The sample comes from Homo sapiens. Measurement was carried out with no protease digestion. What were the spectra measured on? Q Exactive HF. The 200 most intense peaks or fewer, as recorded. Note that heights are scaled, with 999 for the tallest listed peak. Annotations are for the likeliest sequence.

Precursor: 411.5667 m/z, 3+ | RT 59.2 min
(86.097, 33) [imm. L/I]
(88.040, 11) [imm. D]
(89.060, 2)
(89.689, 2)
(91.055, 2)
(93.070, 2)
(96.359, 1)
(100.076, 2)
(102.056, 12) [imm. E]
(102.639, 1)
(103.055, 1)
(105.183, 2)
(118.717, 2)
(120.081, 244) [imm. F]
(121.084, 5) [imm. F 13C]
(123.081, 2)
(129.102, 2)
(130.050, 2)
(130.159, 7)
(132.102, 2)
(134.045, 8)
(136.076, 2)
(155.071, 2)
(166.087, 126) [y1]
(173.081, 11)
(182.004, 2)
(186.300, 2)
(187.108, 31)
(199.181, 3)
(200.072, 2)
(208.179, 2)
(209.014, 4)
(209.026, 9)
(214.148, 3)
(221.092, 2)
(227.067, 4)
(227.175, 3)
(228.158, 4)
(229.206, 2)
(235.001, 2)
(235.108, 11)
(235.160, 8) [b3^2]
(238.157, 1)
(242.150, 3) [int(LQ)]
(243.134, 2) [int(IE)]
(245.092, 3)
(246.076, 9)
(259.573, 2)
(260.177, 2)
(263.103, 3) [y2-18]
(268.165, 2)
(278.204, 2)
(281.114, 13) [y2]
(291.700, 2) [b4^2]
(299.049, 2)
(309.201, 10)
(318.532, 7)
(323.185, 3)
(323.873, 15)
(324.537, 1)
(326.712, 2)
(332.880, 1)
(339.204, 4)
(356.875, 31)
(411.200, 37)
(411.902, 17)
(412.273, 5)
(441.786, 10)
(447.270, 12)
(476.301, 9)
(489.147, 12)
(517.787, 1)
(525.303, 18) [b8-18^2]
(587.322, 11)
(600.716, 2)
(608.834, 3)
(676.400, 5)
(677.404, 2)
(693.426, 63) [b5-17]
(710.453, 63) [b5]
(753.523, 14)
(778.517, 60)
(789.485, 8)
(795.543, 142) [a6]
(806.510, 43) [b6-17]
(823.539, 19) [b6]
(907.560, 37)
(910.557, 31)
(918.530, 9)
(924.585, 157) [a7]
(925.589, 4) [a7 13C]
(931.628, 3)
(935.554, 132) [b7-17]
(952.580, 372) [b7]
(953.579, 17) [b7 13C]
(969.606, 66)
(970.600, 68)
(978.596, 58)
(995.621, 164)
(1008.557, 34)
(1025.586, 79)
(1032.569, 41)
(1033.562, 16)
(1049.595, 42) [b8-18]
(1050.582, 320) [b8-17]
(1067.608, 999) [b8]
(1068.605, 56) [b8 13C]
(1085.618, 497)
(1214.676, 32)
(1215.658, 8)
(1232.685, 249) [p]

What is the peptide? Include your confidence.
RRRLQIEDF
Posterior probability: 0.99